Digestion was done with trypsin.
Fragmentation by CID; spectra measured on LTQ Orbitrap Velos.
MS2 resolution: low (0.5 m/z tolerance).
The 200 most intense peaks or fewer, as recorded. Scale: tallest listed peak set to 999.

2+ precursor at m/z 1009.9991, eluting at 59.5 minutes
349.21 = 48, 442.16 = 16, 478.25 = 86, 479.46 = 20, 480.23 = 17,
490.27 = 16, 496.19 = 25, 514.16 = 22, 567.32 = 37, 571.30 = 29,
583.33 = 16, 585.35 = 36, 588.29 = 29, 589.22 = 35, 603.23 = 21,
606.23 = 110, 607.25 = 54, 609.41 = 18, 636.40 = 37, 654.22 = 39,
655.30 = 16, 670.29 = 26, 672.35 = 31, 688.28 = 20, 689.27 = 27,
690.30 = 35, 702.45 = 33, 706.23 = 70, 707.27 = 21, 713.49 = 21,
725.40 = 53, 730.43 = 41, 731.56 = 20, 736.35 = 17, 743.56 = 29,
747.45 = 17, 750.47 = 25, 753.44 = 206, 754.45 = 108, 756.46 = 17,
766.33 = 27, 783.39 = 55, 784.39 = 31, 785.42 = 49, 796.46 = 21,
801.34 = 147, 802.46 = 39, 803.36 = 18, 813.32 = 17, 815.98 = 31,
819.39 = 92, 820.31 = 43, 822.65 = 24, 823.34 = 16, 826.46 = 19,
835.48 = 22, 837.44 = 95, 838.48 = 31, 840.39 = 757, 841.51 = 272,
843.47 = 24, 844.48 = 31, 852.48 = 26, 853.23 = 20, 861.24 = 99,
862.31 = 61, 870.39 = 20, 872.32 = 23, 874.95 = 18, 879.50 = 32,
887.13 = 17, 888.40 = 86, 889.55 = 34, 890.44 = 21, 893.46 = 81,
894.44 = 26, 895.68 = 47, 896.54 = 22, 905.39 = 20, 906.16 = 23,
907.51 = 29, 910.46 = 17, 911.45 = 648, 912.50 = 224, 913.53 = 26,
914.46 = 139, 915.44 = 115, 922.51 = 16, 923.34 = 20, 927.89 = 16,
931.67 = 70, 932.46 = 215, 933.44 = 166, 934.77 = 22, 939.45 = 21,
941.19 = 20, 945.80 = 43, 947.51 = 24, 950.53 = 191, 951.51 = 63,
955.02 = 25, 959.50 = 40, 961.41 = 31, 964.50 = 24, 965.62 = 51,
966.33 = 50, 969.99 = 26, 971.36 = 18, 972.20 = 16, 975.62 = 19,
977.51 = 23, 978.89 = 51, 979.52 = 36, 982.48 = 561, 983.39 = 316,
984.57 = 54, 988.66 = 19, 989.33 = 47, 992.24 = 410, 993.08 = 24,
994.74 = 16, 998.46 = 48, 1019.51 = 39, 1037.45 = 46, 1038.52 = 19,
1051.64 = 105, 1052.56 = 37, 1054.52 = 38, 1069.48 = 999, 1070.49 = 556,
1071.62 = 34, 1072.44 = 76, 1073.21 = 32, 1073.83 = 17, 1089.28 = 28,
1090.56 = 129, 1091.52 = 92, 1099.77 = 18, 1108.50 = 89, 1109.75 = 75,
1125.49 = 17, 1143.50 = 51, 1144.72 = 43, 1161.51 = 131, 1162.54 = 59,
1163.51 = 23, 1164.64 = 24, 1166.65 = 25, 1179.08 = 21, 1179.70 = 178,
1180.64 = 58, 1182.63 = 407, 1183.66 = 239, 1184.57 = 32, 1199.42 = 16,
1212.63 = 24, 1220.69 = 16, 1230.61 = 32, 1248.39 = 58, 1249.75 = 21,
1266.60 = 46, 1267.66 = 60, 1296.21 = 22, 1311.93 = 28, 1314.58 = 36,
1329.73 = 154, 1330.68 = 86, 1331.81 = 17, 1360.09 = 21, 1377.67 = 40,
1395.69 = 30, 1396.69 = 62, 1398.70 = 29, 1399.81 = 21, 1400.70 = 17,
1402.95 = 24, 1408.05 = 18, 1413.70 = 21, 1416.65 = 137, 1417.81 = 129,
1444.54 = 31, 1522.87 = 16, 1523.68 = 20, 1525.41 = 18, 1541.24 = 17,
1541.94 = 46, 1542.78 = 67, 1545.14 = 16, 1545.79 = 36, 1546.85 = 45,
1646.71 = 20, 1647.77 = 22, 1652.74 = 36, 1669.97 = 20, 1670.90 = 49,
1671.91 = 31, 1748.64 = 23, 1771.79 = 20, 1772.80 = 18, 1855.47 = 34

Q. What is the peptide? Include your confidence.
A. ASLTTESFISAASFQETTK, probability 0.99

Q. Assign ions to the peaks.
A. 349.21 [y3] | 478.25 [y4] | 585.35 [b6-H2O] | 588.29 [y5-H2O] | 603.23 [b6] | 606.23 [y5] | 607.25 [y5 M+1] | 672.35 [b7-H2O] | 690.30 [b7] | 753.44 [y6] | 754.45 [y6 M+1] | 819.39 [b8-H2O] | 820.31 [b8-H2O M+1] | 837.44 [b8] | 838.48 [b8 M+1] | 840.39 [y7] | 841.51 [y7 M+1] | 893.46 [y8-H2O] | 911.45 [y8] | 912.50 [y8 M+1] | 932.46 [b9-H2O] | 950.53 [b9] | 951.51 [b9 M+1] | 964.50 [y9-H2O] | 982.48 [y9] | 983.39 [y9 M+1] | 1019.51 [b10-H2O] | 1037.45 [b10] | 1038.52 [b10 M+1] | 1069.48 [y10] | 1070.49 [y10 M+1] | 1090.56 [b11-H2O] | 1091.52 [b11-H2O M+1] | 1108.50 [b11] | 1161.51 [b12-H2O] | 1162.54 [b12-H2O M+1] | 1164.64 [y11-H2O] | 1179.70 [b12] | 1180.64 [b12 M+1] | 1182.63 [y11] | 1183.66 [y11 M+1] | 1266.60 [b13] | 1329.73 [y12] | 1330.68 [y12 M+1] | 1395.69 [b14-H2O] | 1398.70 [y13-H2O] | 1399.81 [y13-H2O M+1] | 1413.70 [b14] | 1416.65 [y13] | 1417.81 [y13 M+1] | 1545.79 [y14] | 1652.74 [b16-H2O] | 1670.90 [b16] | 1671.91 [b16 M+1] | 1771.79 [b17] | 1772.80 [b17 M+1]

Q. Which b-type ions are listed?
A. b6, b7, b8, b9, b10, b11, b12, b13, b14, b16 and b17.

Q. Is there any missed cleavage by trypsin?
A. No, none.